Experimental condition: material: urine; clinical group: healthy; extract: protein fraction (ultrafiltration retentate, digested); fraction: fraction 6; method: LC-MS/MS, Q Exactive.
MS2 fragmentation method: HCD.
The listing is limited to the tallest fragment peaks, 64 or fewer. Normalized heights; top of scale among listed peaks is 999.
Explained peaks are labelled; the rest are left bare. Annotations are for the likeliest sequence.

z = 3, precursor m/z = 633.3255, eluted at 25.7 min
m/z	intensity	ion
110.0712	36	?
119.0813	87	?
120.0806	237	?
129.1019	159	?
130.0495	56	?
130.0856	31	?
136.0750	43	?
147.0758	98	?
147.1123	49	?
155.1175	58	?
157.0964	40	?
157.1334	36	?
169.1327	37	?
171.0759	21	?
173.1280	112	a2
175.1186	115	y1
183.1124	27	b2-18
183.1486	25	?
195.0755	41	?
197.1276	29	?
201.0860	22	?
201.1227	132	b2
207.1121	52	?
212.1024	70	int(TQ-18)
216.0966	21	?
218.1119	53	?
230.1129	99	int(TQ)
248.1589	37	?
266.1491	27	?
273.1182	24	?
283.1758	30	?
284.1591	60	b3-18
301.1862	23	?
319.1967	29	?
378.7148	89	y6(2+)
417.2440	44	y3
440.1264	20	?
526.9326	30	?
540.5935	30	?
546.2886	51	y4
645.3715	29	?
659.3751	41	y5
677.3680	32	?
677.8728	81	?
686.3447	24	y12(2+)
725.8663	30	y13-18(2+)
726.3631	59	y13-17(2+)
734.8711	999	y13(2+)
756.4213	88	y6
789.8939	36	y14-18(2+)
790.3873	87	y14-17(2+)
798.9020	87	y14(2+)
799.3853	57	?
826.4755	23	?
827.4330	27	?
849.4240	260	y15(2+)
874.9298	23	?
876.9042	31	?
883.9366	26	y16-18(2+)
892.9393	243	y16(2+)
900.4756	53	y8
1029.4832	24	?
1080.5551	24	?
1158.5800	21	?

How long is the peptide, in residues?
The peptide has 17 residues.

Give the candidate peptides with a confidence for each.
LSTQPGREEGSPLELER
Probability correct: 99%

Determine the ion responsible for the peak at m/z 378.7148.
m/z: 378.7148 | Ion: y6(2+) | Description: the last 6 residues (PLELER), charge 2+

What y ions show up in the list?
y1, y3, y4, y5, y6, y8, y12, y13, y14, y15 and y16.